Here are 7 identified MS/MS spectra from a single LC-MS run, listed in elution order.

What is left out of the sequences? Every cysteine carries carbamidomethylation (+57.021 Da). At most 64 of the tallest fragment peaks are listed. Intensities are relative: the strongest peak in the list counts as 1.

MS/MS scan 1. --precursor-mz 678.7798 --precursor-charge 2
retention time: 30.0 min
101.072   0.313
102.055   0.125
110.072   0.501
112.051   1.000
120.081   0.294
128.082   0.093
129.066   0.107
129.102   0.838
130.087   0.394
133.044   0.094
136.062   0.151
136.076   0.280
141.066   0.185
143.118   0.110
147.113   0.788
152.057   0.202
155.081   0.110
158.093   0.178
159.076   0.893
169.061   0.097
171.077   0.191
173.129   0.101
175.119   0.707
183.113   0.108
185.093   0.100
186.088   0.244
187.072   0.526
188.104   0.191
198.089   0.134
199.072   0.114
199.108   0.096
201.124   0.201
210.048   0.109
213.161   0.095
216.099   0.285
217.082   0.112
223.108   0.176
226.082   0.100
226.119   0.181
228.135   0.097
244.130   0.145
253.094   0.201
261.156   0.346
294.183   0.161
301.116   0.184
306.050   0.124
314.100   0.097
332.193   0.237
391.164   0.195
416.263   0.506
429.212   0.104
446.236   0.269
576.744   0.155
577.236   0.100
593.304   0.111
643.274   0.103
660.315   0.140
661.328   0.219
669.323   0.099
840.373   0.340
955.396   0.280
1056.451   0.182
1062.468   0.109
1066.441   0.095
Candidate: DANTDCSFNANK (prob. 99%)
Peak assignments:
- 159.076: a2+
- 129.102: y1-H2O+
- 147.113: y1+
- 187.072: b2+
- 130.087: y1-NH3+
- 261.156: y2+
- 840.373: y7+
- 120.081: immonium F
- 955.396: y8+
- 446.236: y4+
- 332.193: y3+
- 301.116: b3+
- 1056.451: y9+
- 576.744: y10-H2O++
- 244.130: y2-NH3+
- 593.304: y5+
- 429.212: y4-NH3+
- 577.236: y10-NH3++
- 169.061: b2-H2O+
- 133.044: immonium C(cam)

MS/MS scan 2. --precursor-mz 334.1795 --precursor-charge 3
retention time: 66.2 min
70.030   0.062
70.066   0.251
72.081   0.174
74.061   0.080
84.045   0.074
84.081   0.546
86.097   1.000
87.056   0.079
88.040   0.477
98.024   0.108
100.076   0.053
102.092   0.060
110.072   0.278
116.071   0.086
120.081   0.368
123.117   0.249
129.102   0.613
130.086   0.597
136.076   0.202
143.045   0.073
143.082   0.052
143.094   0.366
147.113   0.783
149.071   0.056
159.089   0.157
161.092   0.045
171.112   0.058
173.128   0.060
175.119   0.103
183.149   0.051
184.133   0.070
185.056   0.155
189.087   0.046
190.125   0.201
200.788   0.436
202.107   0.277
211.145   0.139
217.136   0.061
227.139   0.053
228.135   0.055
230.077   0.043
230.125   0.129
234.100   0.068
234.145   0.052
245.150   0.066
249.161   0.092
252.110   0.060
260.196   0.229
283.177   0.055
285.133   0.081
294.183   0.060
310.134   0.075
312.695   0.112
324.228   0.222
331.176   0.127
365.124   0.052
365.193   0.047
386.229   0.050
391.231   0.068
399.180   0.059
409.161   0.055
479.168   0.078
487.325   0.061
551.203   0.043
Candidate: DNFHNLLK (prob. 99%)
Peak assignments:
- 86.097: immonium L/I
- 147.113: y1+
- 129.102: y1-H2O+
- 130.086: y1-NH3+
- 84.081: immonium K-NH3
- 88.040: a1+
- 120.081: immonium F
- 110.072: immonium H
- 260.196: y2+
- 312.695: y5++
- 74.061: y1++
- 87.056: immonium N
- 487.325: y4+
- 399.180: int. NFH
- 386.229: y6++
- 365.193: int. HNL
- 230.077: b2+

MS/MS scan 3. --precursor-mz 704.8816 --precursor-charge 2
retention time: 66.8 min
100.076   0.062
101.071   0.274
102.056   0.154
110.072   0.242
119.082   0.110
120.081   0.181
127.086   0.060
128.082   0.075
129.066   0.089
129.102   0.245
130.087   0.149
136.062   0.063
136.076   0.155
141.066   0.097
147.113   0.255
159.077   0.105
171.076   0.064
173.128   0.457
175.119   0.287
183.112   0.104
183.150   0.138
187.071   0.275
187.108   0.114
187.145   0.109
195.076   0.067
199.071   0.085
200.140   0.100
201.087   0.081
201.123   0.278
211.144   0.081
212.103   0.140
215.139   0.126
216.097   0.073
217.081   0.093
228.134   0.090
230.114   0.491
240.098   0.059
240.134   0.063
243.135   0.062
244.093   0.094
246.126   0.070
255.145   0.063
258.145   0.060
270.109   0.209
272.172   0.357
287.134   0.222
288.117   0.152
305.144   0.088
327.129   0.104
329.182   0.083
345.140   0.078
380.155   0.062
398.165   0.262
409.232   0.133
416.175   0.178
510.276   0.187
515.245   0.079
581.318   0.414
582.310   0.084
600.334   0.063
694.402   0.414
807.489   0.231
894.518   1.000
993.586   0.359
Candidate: ADTQVSLLATHPR (prob. 99%)
Peak assignments:
- 894.518: y8+
- 230.114: int. TQ
- 173.128: int. SL-CO
- 581.318: y5+
- 694.402: y6+
- 993.586: y9+
- 272.172: y2+
- 175.119: y1+
- 201.123: int. SL
- 187.071: b2+
- 101.071: immonium Q
- 398.165: b4-H2O+
- 110.072: immonium H
- 807.489: y7+
- 270.109: b3-H2O+
- 510.276: y4+
- 416.175: b4+
- 288.117: b3+
- 212.103: int. TQ-H2O
- 409.232: y3+
- 187.108: int. VS
- 159.077: a2+
- 327.129: int. DTQ-H2O
- 183.112: int. SL-H2O
- 200.140: int. QV-CO
- 217.081: int. DT
- 228.134: int. QV
- 199.071: int. DT-H2O
- 329.182: int. TQV
- 515.245: b5+
- 345.140: int. DTQ
- 255.145: y2-NH3+

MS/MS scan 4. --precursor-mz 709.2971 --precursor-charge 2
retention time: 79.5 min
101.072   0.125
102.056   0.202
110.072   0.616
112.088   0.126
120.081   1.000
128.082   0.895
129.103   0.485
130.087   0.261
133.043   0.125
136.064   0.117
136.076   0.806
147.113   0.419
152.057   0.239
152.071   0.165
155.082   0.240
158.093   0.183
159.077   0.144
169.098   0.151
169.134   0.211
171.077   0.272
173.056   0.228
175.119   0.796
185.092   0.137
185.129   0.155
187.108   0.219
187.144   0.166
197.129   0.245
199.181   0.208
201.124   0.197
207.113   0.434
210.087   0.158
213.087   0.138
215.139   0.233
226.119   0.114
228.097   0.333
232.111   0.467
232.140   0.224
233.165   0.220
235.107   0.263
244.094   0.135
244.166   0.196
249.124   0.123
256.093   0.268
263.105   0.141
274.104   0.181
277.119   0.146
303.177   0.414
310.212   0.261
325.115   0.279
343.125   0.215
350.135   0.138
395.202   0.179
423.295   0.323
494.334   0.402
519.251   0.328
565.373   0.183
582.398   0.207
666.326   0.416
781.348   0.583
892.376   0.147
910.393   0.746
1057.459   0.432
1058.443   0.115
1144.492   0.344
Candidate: DGTSFEDFSEQR (prob. 99%)
Peak assignments:
- 120.081: immonium F
- 175.119: y1+
- 910.393: y7+
- 781.348: y6+
- 1057.459: y8+
- 666.326: y5+
- 303.177: y2+
- 1144.492: y9+
- 519.251: y4+
- 256.093: b3-H2O+
- 173.056: b2+
- 343.125: b4-H2O+
- 102.056: immonium E
- 158.093: y1-NH3+
- 274.104: b3+
- 892.376: y7-H2O+
- 350.135: int. DFS
- 112.088: immonium R-NH3
- 101.072: immonium Q

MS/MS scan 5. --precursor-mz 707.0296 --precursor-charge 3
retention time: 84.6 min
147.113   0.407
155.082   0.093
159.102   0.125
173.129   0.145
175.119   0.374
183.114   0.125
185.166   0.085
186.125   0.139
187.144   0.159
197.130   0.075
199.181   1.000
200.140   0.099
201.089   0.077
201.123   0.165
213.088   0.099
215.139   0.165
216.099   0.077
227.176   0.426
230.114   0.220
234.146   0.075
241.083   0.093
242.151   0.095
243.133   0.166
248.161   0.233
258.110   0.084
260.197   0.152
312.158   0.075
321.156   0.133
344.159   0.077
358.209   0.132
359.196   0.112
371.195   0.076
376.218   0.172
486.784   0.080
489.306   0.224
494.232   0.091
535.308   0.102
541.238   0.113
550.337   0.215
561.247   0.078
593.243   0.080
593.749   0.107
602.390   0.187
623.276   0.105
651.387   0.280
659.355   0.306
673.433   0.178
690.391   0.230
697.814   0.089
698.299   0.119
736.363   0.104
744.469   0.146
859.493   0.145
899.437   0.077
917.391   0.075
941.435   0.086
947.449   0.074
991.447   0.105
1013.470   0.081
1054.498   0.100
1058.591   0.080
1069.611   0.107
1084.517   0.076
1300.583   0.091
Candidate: LLEEGKDEM[Oxidation]AQDAALLQTK (prob. 99%)
Peak assignments:
- 199.181: a2+
- 227.176: b2+
- 147.113: y1+
- 248.161: y2+
- 489.306: y4+
- 602.390: y5+
- 673.433: y6+
- 376.218: y3+
- 744.469: y7+
- 859.493: y8+
- 358.209: y3-H2O+
- 359.196: y3-NH3+
- 258.110: int. DAA
- 1058.591: y10+
- 371.195: int. DAAL

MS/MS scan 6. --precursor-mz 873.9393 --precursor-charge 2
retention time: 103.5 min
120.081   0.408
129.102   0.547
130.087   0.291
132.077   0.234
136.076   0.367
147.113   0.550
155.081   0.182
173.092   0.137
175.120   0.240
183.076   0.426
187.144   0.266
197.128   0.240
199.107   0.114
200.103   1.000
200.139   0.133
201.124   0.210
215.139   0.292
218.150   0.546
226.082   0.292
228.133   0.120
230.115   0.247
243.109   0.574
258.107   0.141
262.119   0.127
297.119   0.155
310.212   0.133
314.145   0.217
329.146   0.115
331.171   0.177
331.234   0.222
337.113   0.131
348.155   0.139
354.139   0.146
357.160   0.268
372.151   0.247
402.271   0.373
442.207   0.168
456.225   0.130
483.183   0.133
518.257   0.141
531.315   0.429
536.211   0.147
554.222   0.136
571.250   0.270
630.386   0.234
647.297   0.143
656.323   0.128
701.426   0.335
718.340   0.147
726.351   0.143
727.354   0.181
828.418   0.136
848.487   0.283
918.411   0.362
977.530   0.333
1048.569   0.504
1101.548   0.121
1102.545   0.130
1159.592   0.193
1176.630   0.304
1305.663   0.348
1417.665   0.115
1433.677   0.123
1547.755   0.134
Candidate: AQNQEQAEFAVEAIAK (prob. 99%)
Peak assignments:
- 200.103: b2+
- 243.109: int. QN
- 147.113: y1+
- 129.102: y1-H2O+
- 218.150: y2+
- 1048.569: y10+
- 531.315: y5+
- 183.076: b2-NH3+
- 120.081: immonium F
- 402.271: y4+
- 1305.663: y12+
- 701.426: y7+
- 977.530: y9+
- 1176.630: y11+
- 130.087: y1-NH3+
- 848.487: y8+
- 571.250: b5+
- 372.151: int. NQE
- 230.115: int. QE-CO
- 630.386: y6+
- 331.234: y3+
- 314.145: b3+
- 201.124: y2-NH3+
- 1159.592: y11-NH3+
- 442.207: b4+
- 297.119: b3-NH3+
- 354.139: int. NQE-H2O
- 258.107: int. QE
- 348.155: int. AEF
- 554.222: b5-NH3+
- 1547.755: y14+
- 200.139: y2-H2O+
- 329.146: int. EQA

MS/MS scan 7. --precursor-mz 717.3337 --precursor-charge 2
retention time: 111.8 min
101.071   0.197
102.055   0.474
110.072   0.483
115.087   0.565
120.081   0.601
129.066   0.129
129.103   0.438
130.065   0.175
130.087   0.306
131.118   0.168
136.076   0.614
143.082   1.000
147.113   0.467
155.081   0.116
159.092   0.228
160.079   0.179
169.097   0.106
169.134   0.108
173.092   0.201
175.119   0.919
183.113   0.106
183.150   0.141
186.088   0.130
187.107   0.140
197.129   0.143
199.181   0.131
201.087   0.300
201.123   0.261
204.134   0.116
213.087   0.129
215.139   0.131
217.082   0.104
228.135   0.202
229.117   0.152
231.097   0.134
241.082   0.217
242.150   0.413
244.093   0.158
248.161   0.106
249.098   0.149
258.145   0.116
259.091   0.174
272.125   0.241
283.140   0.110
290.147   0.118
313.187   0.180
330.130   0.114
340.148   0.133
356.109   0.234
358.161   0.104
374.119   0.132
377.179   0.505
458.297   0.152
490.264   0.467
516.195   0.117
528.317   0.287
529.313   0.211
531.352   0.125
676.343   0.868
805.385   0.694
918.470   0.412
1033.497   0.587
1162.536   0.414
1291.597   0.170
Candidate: AAEEDLEWLSDR (prob. 99%)
Peak assignments:
- 143.082: b2+
- 175.119: y1+
- 676.343: y5+
- 805.385: y6+
- 1033.497: y8+
- 115.087: a2+
- 377.179: y3+
- 102.055: immonium E
- 490.264: y4+
- 1162.536: y9+
- 918.470: y7+
- 201.087: int. AE
- 201.123: int. LS
- 272.125: b3+
- 356.109: int. EED-H2O
- 159.092: immonium W
- 241.082: int. EE-H2O
- 173.092: int. AE-CO
- 259.091: int. EE
- 229.117: int. DL
- 231.097: int. EE-CO
- 340.148: int. EDL-H2O
- 374.119: int. EED
- 290.147: y2+
- 516.195: b5+
- 330.130: int. AEE
- 183.113: int. LS-H2O
- 358.161: int. EDL

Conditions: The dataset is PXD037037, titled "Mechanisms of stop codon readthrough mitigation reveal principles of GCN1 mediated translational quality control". Organisms in this study: Caenorhabditis elegans and Homo sapiens. Enzyme used for proteolysis: trypsin. The fragmentation method was HCD, and the measurements were made on Q Exactive HF.